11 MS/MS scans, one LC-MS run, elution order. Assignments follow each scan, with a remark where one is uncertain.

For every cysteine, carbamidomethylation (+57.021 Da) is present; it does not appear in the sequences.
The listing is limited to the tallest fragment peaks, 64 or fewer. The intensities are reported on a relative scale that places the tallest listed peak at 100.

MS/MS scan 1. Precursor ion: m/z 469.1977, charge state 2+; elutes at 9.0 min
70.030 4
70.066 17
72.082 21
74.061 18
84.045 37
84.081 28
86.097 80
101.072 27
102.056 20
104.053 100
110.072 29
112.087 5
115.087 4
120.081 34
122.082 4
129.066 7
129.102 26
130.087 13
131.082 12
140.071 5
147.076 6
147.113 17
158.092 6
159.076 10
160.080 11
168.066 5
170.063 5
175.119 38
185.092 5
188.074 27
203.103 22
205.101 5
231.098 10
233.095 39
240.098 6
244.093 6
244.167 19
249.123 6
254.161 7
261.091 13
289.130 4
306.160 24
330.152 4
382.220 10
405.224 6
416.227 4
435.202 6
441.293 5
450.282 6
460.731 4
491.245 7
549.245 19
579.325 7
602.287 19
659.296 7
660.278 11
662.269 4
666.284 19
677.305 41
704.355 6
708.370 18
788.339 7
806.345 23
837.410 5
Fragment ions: 175.12 y1; 306.16 y2; 435.20 y3; 549.25 y4; 677.31 y5; 806.35 y6; 261.09 b2; 158.09 y1-NH3; 289.13 y2-NH3; 659.30 y5-H2O; 660.28 y5-NH3; 330.15 y5-H2O++; 788.34 y6-H2O; 233.10 a2; 84.05 Imm-E-H2O; 101.07 Imm-Q; 102.06 Imm-E; 104.05 Imm-M; 112.09 Imm-R-NH3
Top hit: MEQNEMR
Reliability: 98%

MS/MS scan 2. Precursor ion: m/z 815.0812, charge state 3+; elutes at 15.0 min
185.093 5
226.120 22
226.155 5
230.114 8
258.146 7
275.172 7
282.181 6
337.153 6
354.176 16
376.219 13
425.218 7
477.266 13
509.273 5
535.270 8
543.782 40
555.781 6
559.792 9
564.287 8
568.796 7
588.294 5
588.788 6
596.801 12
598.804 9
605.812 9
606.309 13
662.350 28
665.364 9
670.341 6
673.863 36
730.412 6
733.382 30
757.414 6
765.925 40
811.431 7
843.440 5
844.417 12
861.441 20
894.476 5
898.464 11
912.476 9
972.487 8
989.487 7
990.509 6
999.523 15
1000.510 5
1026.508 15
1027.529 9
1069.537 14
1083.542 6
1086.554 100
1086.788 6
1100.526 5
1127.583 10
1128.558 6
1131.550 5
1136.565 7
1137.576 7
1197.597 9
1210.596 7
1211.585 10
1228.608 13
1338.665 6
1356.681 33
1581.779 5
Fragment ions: none
Top hit: no reliable match

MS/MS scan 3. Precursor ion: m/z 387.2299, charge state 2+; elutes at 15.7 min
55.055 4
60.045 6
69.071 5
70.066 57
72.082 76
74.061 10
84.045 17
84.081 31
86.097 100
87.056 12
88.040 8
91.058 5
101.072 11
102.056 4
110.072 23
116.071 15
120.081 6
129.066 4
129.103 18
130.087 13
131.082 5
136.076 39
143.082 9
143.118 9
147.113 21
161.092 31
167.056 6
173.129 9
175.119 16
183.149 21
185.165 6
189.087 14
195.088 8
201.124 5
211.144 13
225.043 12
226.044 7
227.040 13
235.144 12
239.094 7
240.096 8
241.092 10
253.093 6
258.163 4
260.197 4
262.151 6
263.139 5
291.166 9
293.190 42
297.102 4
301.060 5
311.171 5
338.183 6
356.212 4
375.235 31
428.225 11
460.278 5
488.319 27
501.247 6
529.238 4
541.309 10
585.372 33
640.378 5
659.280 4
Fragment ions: 175.12 y1; 262.15 y2; 375.24 y3; 488.32 y4; 585.37 y5; 293.19 y5++; 189.09 b2; 74.06 a1; 161.09 a2; 60.05 Imm-S; 70.07 Imm-P; 86.10 Imm-L/I
Top hit: TSPLISR
Reliability: 80%

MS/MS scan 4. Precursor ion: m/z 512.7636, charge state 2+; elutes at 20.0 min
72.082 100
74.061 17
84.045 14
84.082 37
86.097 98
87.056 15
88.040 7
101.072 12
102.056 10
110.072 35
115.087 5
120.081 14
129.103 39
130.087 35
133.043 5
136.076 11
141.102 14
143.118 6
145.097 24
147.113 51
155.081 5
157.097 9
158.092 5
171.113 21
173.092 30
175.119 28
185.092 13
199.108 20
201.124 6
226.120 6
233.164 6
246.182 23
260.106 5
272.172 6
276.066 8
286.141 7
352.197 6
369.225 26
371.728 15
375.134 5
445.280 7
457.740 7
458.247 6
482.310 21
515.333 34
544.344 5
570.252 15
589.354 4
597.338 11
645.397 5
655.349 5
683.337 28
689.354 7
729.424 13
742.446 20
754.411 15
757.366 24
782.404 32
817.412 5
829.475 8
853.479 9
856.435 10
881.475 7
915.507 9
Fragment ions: none
Top hit: not identified

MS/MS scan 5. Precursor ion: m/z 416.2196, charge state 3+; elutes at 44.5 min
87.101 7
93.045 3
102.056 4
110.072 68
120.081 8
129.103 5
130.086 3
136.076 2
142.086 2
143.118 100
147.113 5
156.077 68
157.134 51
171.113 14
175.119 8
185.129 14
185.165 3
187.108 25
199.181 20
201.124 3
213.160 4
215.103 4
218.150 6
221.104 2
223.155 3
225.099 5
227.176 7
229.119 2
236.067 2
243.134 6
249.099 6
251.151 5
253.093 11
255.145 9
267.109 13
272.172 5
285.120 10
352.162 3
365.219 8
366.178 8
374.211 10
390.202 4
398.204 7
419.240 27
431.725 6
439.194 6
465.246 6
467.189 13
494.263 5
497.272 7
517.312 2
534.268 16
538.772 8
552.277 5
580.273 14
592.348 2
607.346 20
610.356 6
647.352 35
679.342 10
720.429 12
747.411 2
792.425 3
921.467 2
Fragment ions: none
Top hit: unassigned

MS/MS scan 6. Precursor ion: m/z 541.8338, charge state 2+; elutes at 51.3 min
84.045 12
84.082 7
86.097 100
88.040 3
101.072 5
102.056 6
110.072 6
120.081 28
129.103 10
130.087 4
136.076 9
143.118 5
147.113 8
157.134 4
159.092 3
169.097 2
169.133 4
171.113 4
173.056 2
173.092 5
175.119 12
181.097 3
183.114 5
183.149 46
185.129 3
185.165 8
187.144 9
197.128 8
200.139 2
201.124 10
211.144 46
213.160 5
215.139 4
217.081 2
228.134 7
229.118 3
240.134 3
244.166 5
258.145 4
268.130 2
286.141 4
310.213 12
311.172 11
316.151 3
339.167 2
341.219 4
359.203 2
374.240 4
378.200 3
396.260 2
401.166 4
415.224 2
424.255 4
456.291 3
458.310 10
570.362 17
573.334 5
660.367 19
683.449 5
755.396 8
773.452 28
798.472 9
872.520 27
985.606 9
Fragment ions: 175.12 y1; 458.31 y4; 573.33 y5; 660.37 y6; 773.45 y7; 872.52 y8; 985.61 y9; 211.14 b2; 310.21 b3; 183.15 a2; 143.12 int(VA-CO); 171.11 int(VA); 183.11 int(LS-H2O); 185.17 int(LV-CO); 201.12 int(LS); 213.16 int(LV); 229.12 int(DI); 316.15 int(LSD); 86.10 Imm-L/I; 88.04 Imm-D
Top hit: PLVLSDIVAR
Reliability: 90%

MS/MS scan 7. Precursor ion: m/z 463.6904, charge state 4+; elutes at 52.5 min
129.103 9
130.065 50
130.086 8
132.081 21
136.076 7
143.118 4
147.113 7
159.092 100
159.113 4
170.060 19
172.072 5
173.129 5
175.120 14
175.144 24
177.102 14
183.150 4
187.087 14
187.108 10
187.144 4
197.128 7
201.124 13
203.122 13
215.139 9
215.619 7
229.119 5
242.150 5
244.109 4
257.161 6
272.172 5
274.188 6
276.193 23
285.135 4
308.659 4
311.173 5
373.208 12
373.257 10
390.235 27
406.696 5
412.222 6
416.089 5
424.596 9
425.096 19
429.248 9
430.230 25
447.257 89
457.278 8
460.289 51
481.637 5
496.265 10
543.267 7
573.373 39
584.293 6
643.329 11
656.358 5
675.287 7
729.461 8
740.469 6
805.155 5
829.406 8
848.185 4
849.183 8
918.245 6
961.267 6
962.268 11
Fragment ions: none
Top hit: unidentified

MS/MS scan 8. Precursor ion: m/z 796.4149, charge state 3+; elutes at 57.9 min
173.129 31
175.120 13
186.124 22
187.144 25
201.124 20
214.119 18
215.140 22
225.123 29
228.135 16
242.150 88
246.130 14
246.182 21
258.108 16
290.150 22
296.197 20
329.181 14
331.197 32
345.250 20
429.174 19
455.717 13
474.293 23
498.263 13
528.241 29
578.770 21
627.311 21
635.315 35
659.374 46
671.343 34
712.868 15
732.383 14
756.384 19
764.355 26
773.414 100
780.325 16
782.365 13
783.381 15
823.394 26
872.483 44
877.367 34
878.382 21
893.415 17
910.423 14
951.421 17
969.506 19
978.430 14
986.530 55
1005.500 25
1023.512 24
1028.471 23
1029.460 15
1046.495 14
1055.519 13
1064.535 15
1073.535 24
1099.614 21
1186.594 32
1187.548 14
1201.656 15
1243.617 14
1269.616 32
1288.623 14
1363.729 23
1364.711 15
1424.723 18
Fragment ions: none
Top hit: no reliable match
Several fragments fit a peptide of similar m/z: LQESEVHSIYTLNVNGQEVVK (3+), giving 242.15 b2; 246.18 y2; 345.25 y3; 474.29 y4; 659.37 y6; 773.41 y7; 823.39 b7; 872.48 y8; 910.42 b8; 986.53 y9; 1023.51 b9; 1099.61 y10; 1363.73 y12

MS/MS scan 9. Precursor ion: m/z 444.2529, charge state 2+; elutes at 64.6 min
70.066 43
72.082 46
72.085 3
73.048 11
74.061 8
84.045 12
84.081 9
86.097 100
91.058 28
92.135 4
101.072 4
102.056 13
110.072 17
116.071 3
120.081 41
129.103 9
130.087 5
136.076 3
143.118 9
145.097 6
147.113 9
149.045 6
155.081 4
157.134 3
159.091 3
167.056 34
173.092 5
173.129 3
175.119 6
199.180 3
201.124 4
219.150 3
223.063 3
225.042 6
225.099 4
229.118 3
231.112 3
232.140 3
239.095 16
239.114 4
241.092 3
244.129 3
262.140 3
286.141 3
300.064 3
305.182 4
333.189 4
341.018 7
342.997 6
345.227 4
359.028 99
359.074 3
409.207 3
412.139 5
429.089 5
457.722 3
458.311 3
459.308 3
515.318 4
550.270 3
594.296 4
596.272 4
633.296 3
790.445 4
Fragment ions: 175.12 y1; 345.23 y3; 458.31 y4; 201.12 b2; 173.13 a2; 86.10 Imm-L/I
Top hit: SLNDLGLR
Reliability: 25%

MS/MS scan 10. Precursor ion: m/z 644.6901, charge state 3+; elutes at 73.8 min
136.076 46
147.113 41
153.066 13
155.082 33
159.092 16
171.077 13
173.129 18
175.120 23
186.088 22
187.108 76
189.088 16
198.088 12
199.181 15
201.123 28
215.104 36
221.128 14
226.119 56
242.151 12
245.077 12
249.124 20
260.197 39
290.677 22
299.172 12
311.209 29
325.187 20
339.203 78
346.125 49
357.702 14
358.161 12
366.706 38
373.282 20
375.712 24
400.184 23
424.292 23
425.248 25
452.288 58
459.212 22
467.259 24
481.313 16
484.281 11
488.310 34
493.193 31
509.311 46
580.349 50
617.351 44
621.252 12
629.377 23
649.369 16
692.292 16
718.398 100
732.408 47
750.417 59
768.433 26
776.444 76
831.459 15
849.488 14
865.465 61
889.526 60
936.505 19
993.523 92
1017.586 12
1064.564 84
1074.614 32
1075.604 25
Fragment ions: none
Top hit: no peptide assigned

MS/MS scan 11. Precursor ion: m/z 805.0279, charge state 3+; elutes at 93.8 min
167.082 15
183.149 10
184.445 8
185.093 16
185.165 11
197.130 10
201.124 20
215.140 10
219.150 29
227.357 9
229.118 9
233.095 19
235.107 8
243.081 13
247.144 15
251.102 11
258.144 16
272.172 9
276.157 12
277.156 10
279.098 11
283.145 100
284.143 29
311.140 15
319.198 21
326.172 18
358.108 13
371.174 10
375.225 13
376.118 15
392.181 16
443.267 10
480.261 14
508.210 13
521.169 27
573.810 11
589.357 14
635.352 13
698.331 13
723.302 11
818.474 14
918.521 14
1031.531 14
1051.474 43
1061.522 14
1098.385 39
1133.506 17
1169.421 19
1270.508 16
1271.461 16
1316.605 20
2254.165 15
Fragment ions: none
Top hit: unidentified

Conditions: Proteolysis was carried out with trypsin. Fragmentation used: HCD.